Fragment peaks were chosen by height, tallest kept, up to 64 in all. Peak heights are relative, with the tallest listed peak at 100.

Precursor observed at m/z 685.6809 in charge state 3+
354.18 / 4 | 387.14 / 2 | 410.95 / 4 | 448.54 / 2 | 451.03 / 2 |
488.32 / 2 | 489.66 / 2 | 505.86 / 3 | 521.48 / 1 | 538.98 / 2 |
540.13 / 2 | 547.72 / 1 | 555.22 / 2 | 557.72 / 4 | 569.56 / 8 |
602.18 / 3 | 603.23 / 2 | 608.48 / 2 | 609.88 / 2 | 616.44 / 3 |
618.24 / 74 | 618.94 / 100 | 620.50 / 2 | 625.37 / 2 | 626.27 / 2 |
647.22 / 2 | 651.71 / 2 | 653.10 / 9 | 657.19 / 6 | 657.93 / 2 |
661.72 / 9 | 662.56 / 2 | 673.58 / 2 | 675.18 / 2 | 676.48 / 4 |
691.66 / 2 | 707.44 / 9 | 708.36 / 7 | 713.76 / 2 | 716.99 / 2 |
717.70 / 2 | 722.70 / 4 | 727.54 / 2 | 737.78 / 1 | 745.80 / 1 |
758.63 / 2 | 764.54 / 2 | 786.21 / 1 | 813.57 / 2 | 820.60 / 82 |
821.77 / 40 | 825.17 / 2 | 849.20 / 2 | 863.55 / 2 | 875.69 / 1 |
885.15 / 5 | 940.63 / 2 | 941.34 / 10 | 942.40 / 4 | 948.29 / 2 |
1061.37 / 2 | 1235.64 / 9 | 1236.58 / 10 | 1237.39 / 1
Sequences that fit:
1) (tmt)-GFC(cam)LIPQQS(ph)INEAIR, 0.99
Molecular formula: C84[13C]4H145N23[15N]O28PS
Monoisotopic mass: 2054.0223 Da
Precursor mass error: -0.7 ppm
Backbone bonds with an ion: 6 of 14
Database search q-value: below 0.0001
Protein: Glutamate receptor 1 (Gria1, P23818)
Species: Mus musculus
Order not shown by the fragments: G1-L4, P6-Q7, Q8-I10, N11-E12, A13-I14
Fragment matches: {"y8++": 505.86, "y10-H3PO4++ or y9++": 569.56, "y5": 602.18, "y10++": 618.24, "precursor-H3PO4+++": 653.10, "b9-H2O++": 661.72, "b4": 707.44, "b5": 820.60, "b5 isotope": 821.77, "b12++": 849.20, "b14++": 941.34, "y10": 1235.64}

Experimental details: Sampled organism(s): Mus musculus. The sample: material: striatum; treatment: L-DOPA; extract: phosphopeptide enrichment (Fe-NTA). Protein digestion was performed with trypsin. Mass spectrometer: Orbitrap Fusion. Fragmentation method: CID. Fragment m/z values are accurate only to about 0.5.